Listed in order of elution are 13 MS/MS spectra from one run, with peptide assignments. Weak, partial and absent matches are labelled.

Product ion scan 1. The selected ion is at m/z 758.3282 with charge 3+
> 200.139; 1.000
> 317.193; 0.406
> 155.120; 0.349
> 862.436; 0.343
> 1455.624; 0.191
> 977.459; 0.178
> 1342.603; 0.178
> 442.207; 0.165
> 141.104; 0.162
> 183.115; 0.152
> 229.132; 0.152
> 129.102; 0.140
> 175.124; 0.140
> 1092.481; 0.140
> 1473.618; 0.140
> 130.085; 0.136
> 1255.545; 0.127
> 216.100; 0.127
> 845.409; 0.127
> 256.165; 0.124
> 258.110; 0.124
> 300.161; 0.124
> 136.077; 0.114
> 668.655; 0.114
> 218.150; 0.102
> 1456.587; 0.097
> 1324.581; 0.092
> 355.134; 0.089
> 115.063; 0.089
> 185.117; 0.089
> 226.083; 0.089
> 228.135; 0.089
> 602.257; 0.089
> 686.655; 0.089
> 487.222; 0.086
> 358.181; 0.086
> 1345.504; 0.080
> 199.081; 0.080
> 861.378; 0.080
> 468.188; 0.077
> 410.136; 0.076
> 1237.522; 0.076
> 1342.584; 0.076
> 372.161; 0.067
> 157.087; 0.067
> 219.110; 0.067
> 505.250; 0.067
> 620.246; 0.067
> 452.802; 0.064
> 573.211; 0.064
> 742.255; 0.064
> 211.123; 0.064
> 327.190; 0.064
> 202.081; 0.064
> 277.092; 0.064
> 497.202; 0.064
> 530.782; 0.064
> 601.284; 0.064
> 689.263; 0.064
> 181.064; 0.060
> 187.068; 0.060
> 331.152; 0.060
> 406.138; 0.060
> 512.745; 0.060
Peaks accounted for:
218.150 → y2 +AK
862.436 → y8
977.459 → y9 +D
1092.481 → y10 +D
1255.545 → y11 +Y
1342.584 → y12 +S
1473.618 → y13 +M
228.135 → b2 +NI
129.102 → y1-H2O
130.085 → y1-NH3
601.284 → y6-H2O
845.409 → y8-NH3
1237.522 → y11-H2O
1324.581 → y12-H2O
1455.624 → y13-H2O
1456.587 → y13-NH3
200.139 → a2
358.181 → int(SRN)
487.222 → int(SRNE)
136.077 → Y immonium
Best hit: NINSQNEMSYDDSRNEGTAK
Reliability: probable
Intensity explained: 43% | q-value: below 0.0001

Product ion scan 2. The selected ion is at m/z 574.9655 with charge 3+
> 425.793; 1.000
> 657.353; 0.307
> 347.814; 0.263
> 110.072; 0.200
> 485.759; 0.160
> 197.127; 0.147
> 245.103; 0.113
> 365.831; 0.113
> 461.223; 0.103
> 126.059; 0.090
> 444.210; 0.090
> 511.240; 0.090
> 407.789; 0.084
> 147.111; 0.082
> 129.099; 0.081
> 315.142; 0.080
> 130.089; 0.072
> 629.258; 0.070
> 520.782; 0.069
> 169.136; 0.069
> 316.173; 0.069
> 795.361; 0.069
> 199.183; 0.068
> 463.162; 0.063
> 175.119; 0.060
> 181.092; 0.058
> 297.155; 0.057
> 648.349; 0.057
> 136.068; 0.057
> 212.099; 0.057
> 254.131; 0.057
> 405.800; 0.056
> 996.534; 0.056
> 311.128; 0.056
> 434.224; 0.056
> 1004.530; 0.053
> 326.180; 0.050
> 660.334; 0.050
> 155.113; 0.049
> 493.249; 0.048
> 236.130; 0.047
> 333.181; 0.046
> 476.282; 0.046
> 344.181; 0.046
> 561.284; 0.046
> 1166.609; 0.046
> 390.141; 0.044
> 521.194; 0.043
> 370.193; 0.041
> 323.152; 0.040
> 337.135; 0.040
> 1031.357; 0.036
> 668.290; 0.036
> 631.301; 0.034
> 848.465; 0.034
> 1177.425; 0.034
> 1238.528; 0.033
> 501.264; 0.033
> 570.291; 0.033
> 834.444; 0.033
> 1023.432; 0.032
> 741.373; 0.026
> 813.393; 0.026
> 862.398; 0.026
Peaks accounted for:
147.111 → y1 +K
657.353 → y6
1166.609 → y11
197.127 → b2 +VP
444.210 → y4-NH3
110.072 → H immonium
Best hit: VPM(+15.99)VNGTITHPVQGEK
Reliability: probable
Intensity explained: 16% | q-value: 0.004

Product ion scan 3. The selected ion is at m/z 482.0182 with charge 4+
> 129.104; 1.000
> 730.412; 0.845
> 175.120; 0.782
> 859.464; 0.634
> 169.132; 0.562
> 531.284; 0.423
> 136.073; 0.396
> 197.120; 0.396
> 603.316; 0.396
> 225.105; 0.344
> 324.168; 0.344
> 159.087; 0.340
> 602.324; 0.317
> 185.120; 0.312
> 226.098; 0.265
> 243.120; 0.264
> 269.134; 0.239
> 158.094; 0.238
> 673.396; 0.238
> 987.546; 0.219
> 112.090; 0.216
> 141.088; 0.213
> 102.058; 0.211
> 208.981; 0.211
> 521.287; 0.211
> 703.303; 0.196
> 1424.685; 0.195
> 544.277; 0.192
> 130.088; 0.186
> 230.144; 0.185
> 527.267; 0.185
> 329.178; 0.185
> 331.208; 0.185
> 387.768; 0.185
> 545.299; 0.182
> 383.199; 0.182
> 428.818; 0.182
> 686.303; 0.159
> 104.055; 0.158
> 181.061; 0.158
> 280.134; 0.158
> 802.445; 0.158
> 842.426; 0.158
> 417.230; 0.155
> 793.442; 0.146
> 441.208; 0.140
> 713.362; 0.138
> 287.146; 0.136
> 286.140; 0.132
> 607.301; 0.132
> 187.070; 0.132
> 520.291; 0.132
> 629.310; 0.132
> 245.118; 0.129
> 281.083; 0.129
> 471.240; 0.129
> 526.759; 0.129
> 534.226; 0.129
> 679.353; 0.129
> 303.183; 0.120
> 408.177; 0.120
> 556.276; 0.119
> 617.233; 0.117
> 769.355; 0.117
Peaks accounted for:
175.120 → y1 +R
331.208 → y3 +GV
531.284 → y5 +AE
602.324 → y6 +A
730.412 → y7 +K
859.464 → y8 +E
987.546 → y9 +K
158.094 → y1-NH3
842.426 → y8-NH3
324.168 → b3-H2O
520.291 → b5-H2O
286.140 → int(EGV)
Best hit: QNVPVLEGTKEKAAEGVR
Reliability: probable
Intensity explained: 28% | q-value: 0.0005

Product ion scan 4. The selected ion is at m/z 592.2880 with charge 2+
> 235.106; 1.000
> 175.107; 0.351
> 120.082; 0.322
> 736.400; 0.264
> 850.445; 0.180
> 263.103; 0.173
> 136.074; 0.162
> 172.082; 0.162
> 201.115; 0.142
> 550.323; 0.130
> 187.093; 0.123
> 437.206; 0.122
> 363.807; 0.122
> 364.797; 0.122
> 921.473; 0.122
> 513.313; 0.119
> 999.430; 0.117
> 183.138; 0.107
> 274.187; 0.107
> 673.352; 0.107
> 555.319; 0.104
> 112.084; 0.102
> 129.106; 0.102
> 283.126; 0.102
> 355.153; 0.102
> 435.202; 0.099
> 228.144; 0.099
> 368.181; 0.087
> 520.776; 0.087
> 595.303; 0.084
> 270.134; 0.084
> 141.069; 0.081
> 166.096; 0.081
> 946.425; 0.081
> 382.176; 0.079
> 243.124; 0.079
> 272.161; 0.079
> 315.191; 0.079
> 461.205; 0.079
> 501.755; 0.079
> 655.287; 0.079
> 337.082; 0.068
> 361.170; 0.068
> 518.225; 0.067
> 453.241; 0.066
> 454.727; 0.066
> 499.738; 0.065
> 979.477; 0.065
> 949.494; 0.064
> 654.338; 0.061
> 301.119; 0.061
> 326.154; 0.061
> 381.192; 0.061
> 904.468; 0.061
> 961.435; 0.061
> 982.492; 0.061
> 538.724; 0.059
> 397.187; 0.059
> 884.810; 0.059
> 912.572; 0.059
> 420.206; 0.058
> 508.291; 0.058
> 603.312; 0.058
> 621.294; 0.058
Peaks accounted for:
274.187 → y2 +VR
736.400 → y6
850.445 → y7 +N
921.473 → y8 +A
263.103 → b2 +DF
235.106 → a2
120.082 → F immonium
136.074 → Y immonium
Best hit: DFANGEIYVR
Reliability: probable
Intensity explained: 32% | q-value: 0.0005

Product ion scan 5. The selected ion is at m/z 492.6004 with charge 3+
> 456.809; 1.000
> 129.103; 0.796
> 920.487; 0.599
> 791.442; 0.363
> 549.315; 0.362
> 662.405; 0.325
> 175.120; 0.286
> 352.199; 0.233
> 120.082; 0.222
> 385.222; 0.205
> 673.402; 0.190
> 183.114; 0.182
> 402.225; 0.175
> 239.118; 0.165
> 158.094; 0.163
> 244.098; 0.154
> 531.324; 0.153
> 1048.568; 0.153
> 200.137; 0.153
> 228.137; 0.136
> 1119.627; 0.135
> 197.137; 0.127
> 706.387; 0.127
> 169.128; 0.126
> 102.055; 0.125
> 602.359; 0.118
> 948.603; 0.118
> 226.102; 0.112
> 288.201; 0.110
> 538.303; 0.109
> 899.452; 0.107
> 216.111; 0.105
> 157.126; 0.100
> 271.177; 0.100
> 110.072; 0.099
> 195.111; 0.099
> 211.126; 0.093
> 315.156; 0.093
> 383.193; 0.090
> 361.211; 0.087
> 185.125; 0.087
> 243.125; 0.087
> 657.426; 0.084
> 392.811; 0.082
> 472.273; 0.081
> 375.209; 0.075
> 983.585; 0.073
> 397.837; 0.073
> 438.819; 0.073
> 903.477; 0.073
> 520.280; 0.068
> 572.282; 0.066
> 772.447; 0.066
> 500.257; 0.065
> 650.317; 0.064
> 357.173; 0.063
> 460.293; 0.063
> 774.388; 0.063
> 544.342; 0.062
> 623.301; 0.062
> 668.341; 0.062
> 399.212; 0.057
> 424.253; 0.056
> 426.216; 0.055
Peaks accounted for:
175.120 → y1 +R
288.201 → y2 +L
549.315 → y4 +FN
662.405 → y5 +L
791.442 → y6 +E
920.487 → y7 +E
1048.568 → y8 +K
1119.627 → y9 +A
228.137 → b2 +LN
357.173 → b3 +E
158.094 → y1-NH3
271.177 → y2-NH3
385.222 → y3-NH3
538.303 → b5-H2O
200.137 → a2
102.055 → E immonium
120.082 → F immonium
Best hit: LNEAKEELFNLR
Reliability: secure
Intensity explained: 37% | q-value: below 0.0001
Apparently also in the isolation window: THLVSPAVAAATAIR, charge 3, m/z 493.29; its peaks: b3 352.199, y5 531.324, y7 673.402, b7 706.387

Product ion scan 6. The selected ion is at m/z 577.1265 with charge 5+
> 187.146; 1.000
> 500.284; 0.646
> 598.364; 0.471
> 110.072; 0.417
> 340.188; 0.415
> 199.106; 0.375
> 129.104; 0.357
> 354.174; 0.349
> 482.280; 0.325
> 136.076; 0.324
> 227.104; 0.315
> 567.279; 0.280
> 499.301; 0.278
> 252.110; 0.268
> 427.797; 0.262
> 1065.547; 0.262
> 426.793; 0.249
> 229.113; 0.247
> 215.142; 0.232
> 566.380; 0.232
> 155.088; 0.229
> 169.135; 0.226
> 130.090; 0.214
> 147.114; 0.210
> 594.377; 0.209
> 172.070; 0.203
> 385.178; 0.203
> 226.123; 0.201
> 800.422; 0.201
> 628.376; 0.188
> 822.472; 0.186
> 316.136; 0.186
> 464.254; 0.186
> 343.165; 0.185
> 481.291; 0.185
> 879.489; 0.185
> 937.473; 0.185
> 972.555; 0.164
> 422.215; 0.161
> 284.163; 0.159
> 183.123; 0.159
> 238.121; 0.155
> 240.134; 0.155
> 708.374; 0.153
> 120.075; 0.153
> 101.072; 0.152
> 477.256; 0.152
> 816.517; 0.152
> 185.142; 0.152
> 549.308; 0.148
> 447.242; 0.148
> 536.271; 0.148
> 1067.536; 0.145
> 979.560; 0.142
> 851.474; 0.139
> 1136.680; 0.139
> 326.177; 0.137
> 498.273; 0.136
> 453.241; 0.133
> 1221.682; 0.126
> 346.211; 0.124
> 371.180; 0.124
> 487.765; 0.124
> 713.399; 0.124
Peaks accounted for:
147.114 → y1 +K
346.211 → y4 +AGA
500.284 → y6 +PG
628.376 → y7 +K
385.178 → b4
498.273 → b5 +L
822.472 → b16-H2O++
129.104 → a2
110.072 → H immonium
Best hit: VGNNLPLRNIPTGTTIHNVELKPGAGAK
Reliability: uncertain

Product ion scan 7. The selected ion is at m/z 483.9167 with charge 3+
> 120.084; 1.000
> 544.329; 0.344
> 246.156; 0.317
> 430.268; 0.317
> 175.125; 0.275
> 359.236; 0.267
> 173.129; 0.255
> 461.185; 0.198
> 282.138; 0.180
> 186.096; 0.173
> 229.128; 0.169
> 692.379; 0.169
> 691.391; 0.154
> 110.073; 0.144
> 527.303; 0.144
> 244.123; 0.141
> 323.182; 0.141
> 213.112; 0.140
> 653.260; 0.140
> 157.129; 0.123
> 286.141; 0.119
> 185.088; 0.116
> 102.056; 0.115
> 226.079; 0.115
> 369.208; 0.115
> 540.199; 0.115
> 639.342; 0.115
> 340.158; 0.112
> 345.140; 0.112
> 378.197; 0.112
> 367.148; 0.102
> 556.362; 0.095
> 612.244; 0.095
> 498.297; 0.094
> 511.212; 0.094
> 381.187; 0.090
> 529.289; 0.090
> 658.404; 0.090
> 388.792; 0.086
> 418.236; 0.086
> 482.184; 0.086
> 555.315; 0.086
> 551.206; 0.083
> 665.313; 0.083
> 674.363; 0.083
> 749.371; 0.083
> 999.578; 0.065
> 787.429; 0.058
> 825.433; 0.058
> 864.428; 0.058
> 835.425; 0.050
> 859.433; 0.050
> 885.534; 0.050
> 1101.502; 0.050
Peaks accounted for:
246.156 → y2 +AR
359.236 → y3 +L
544.329 → y5 +NA
691.391 → y6 +F
369.208 → y10+++
345.140 → b3 +TEN
229.128 → y2-NH3
527.303 → y5-NH3
674.363 → y6-NH3
102.056 → E immonium
120.084 → F immonium
Best hit: TENETALFNALAR
Reliability: probable
Intensity explained: 36% | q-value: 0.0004

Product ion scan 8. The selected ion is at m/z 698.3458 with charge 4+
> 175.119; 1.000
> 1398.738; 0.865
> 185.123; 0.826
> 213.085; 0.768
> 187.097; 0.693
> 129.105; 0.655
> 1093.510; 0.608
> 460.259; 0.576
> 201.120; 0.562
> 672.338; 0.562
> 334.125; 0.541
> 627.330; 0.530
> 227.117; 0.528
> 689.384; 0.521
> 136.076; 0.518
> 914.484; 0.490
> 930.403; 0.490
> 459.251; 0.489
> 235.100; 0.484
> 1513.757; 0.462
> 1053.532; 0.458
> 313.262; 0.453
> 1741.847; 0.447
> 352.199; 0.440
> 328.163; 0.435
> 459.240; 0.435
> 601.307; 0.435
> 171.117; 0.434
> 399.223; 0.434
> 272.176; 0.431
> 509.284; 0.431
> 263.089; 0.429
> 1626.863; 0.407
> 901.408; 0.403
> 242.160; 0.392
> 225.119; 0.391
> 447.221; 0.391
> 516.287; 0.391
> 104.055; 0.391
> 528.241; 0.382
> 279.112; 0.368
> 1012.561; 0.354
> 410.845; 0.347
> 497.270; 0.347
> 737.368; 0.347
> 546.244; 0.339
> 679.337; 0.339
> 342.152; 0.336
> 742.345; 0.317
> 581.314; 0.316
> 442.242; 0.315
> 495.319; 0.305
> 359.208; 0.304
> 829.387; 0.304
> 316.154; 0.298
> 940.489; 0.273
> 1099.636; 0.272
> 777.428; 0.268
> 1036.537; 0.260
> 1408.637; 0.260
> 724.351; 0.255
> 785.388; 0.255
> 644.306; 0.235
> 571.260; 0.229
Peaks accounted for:
175.119 → y1 +R
272.176 → y2 +P
359.208 → y3 +S
601.307 → y5 +NQ
672.338 → y6 +A
914.484 → y8 +EL
1398.738 → y12
1513.757 → y13 +D
1626.863 → y14 +L
225.119 → b2 +(-17.03)-QL
516.287 → b4 +KY
328.163 → y6-NH3++
1053.532 → y9-NH3
316.154 → int(LDS)
104.055 → M immonium
136.076 → Y immonium
Best hit: (-17.03)-QLKYSSPDM(+15.99)DLDSLQRELANQSPR
Reliability: probable
Intensity explained: 28% | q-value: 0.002

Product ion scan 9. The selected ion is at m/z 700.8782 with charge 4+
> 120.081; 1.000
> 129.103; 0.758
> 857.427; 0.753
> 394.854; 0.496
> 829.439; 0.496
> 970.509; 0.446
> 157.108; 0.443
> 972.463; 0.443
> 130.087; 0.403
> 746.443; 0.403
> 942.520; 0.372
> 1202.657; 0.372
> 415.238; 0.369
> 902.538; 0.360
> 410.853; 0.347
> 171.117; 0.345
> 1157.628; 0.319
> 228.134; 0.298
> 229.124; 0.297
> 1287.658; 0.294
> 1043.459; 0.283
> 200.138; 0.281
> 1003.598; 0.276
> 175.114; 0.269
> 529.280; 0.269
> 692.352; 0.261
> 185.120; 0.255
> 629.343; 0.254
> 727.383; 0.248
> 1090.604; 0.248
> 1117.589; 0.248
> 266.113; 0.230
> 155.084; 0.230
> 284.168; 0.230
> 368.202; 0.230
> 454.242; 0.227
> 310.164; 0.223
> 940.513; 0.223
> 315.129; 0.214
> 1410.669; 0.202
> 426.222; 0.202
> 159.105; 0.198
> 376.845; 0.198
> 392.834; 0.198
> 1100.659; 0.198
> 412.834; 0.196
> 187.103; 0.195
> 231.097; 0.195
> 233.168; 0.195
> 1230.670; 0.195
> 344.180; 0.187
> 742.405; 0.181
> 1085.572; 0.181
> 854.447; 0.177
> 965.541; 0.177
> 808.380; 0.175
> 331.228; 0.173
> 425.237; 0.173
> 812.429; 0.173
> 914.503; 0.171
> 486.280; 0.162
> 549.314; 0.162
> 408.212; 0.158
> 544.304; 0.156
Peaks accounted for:
331.228 → y3 +LAK
746.443 → y7
902.538 → y9 +GV
1003.598 → y10 +T
228.134 → b3 +AGV
692.352 → b14++
129.103 → y1-H2O
130.087 → y1-NH3
544.304 → y5-NH3
200.138 → a3
120.081 → F immonium
Best hit: AGVADPNRPTGSFLFLGPTGVGKTELAK
Reliability: uncertain

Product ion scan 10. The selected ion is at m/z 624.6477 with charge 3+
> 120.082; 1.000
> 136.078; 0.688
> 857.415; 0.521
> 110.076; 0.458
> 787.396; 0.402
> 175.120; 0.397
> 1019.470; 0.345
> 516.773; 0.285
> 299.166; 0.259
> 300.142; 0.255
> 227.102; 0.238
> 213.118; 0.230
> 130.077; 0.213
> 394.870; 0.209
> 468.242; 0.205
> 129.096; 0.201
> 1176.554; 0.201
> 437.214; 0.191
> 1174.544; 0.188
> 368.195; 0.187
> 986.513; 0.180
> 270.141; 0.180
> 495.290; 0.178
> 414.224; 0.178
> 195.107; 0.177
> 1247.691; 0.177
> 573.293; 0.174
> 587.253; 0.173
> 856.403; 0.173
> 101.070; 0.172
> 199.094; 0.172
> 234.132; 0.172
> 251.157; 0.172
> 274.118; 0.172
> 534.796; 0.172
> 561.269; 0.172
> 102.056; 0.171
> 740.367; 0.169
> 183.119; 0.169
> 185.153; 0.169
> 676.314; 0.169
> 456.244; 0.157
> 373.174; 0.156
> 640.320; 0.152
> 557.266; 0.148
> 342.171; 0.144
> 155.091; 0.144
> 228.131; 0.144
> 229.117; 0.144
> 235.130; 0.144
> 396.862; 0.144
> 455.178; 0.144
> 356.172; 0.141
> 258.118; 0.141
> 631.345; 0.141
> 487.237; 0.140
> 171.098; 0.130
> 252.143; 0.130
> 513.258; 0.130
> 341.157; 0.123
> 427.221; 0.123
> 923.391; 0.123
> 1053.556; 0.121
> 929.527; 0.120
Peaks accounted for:
175.120 → y1 +R
437.214 → y3 +FD
856.403 → y6 +YQQ
1019.470 → y7 +Y
228.131 → b3 +GAV
676.314 → y5-NH3
101.070 → a2
102.056 → E immonium
120.082 → F immonium
136.078 → Y immonium
Best hit: GAVEAGLVGVYYQQFDR
Reliability: probable
Intensity explained: 26% | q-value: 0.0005

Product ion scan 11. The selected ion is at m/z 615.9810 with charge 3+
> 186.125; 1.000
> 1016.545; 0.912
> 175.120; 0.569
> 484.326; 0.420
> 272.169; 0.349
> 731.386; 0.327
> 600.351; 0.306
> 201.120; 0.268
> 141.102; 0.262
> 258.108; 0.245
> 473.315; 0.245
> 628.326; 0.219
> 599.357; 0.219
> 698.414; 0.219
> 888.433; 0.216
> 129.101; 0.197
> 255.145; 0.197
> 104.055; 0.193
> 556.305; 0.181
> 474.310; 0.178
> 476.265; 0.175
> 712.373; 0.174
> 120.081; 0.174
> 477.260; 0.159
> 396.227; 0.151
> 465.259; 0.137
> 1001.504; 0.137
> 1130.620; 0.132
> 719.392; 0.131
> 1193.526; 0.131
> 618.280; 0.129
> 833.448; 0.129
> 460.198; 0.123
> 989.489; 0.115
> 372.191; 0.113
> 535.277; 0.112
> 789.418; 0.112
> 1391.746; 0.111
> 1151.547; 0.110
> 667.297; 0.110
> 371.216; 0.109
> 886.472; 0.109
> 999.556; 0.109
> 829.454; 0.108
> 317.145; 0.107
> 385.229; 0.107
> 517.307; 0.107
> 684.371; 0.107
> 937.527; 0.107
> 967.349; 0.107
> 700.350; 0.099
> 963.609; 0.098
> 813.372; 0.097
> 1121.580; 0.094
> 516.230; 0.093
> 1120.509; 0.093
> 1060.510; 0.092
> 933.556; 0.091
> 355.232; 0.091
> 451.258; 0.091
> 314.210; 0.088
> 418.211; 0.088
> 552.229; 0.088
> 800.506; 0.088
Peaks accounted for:
175.120 → y1 +R
272.169 → y2 +P
484.326 → y4 +VI
599.357 → y5 +D
698.414 → y6 +V
829.454 → y7 +M
888.433 → b8
255.145 → y2-NH3
535.277 → y9-H2O++
104.055 → M immonium
Best hit: RDITAAMEEMVDVIPR
Reliability: probable
Intensity explained: 22% | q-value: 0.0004

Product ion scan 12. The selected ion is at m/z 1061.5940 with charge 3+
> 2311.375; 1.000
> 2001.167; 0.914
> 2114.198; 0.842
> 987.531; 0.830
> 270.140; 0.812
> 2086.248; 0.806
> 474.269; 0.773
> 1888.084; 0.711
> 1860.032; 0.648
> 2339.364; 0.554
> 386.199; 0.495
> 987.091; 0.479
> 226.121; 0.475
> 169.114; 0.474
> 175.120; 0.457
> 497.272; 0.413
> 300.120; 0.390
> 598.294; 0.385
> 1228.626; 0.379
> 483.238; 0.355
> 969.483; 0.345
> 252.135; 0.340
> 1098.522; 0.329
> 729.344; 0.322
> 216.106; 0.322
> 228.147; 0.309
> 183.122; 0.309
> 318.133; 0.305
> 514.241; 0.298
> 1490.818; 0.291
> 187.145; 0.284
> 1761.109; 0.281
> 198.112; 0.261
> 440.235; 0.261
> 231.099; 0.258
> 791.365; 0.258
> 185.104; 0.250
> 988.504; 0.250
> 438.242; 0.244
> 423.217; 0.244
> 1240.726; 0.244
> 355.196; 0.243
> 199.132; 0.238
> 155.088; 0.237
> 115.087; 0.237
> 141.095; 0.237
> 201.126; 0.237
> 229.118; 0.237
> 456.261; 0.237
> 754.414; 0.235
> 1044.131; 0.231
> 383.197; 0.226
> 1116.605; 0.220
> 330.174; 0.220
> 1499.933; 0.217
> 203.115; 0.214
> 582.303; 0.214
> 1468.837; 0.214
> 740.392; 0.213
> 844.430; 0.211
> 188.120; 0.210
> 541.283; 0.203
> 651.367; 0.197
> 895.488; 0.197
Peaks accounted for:
844.430 → y8
201.126 → b2 +LS
386.199 → b4 +NA
754.414 → b13++
1888.084 → b17
2001.167 → b18 +I
2114.198 → b19 +L
2339.364 → b21 +PQ
1468.837 → b27++
229.118 → y2-H2O
1490.818 → b13-NH3
2086.248 → a19
497.272 → int(PATLN)
Best hit: LSNALEPDRELIRPLAVILPQPATLNTEV
Reliability: probable
Intensity explained: 26% | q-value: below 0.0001

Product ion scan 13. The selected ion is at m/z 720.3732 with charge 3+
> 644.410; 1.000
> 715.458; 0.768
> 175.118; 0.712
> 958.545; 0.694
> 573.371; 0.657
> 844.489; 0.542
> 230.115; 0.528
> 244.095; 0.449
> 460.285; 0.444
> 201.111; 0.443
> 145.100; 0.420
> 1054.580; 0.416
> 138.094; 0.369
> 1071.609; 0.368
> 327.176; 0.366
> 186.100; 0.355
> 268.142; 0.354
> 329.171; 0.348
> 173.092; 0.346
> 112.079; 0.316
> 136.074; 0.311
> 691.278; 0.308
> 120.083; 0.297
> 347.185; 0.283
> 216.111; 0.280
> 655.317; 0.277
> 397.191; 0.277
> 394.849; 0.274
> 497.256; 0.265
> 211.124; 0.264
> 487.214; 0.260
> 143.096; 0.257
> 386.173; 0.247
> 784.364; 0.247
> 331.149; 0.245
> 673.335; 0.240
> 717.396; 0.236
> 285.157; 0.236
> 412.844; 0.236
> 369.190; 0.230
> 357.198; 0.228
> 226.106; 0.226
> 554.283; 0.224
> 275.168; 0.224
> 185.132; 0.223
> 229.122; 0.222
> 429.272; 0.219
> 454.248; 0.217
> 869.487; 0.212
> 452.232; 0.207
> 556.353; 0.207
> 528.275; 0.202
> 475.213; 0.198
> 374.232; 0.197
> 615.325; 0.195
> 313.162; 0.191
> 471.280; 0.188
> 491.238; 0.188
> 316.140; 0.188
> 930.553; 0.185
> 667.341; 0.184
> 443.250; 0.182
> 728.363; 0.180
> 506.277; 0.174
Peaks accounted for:
175.118 → y1 +R
460.285 → y4 +LTA
573.371 → y5 +L
644.410 → y6 +A
715.458 → y7 +A
844.489 → y8 +E
958.545 → y9 +N
1071.609 → y10 +L
173.092 → b2 +TA
230.115 → b3 +G
691.278 → b8
556.353 → y5-NH3
1054.580 → y10-NH3
145.100 → a2
244.095 → int(GAD)
285.157 → int(ANV)
Best hit: TAGMSGADLANVLNEAALLTAR
Reliability: secure
Intensity explained: 40% | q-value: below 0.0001

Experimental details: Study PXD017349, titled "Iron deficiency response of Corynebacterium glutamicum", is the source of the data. Derived from Corynebacterium glutamicum ATCC 13032. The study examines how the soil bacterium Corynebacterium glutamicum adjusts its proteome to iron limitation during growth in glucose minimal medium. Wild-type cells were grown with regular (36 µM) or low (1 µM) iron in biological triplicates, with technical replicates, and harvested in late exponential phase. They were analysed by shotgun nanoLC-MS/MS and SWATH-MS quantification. Experimental condition: strain: ATCC 13032; genotype: wild type; material: cells; medium: glucose minimal medium; time: late exponential phase; treatment: regular iron; dose: 36 µM iron. The peptides come from proteins digested with trypsin. Instrument for these spectra: TripleTOF 6600.